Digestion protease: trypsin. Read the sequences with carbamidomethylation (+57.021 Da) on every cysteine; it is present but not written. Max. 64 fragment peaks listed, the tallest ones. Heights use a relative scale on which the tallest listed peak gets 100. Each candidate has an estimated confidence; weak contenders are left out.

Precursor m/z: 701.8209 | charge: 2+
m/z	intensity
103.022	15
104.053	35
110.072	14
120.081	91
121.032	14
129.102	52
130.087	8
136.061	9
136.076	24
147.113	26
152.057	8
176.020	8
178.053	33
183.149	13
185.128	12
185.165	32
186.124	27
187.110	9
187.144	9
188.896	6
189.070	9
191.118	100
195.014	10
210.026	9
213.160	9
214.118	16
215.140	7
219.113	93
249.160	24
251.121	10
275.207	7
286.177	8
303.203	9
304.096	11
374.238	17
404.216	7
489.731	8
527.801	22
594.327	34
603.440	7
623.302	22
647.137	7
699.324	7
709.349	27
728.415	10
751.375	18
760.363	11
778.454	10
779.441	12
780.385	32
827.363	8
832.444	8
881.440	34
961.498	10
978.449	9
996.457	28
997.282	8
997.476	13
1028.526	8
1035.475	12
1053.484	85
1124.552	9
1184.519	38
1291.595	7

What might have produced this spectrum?
AFMGDTADGYAGVK
ID confidence: very high

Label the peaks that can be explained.
104.053 = imm. M; 120.081 = imm. F; 129.102 = y(1)-H2O+; 130.087 = y(1)-NH3+; 136.076 = imm. Y; 147.113 = y(1)+; 189.070 = internal-MG; 191.118 = a(2)+; 219.113 = b(2)+; 286.177 = y(3)-NH3+; 303.203 = y(3)+; 304.096 = internal-MGD; 374.238 = y(4)+; 489.731 = y(10)-H2O++; 594.327 = y(6)+; 709.349 = y(7)+; 780.385 = y(8)+; 881.440 = y(9)+; 978.449 = y(10)-H2O+; 996.457 = y(10)+; 1035.475 = y(11)-H2O+; 1053.484 = y(11)+; 1184.519 = y(12)+

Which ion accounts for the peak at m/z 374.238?
Assignment for m/z 374.238: y(4)+, i.e. the last 4 residues (AGVK), charge 1+.